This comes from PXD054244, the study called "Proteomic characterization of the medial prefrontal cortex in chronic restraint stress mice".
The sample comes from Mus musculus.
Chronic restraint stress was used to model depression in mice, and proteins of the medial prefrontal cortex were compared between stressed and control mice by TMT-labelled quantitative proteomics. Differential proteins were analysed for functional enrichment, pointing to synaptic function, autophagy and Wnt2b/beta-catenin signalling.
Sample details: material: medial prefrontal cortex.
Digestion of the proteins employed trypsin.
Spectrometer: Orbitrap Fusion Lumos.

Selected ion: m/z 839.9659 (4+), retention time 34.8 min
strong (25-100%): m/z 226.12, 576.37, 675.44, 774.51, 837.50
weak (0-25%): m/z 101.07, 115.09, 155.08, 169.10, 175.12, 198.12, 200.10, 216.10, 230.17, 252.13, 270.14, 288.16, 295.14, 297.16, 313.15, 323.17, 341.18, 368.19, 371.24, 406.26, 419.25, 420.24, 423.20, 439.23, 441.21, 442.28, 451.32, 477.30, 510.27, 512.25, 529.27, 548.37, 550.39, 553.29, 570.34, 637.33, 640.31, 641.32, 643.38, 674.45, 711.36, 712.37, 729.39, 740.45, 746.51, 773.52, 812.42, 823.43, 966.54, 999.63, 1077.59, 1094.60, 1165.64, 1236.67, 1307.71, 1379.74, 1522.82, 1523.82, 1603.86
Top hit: (tmtpro)-TAVVVPQSQAQPATAPQAAAAQEPGIQAPVR, very high, 99%
Chemical formula: C140[13C]7H243N41[15N]2O46
Calculated monoisotopic mass: 3355.8173 Da
Precursor mass error: +5.1 ppm
Matched intensity: 78%
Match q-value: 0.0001
Source protein: AP2 associated kinase 1 (Aak1, A0A571BDM4)
Organism: Mus musculus
Neutral mass: 3355.834 Da
Order not shown by the fragments: P6-A15, P16-A18, G25-I26, P29-V30
Peaks accounted for:
774.51 b5
675.44 b4
837.50 y8
576.37 b3
226.12 internal PQ
297.16 internal AQP
640.31 internal PQSQAQ
966.54 y9
1094.60 y10
1165.64 y11
477.30 b2
1236.67 y12
368.19 internal AQPA
441.21 internal PQSQ
252.13 internal PAT-H2O
512.25 internal PQSQA
313.15 internal PQS
570.34 y5
101.07 immonium Q
419.25 y8(2+)
1603.86 y16
175.12 y1
200.10 internal QA
1307.71 y13
198.12 internal PQ-CO
442.28 y4
216.10 internal QS
740.45 y7
746.51 a5
371.24 y3
406.26 b1
270.14 internal PAT
548.37 a3
169.10 internal PA
510.27 internal PQAAAA
155.08 internal PG
341.18 internal PATA
295.14 internal PQS-H2O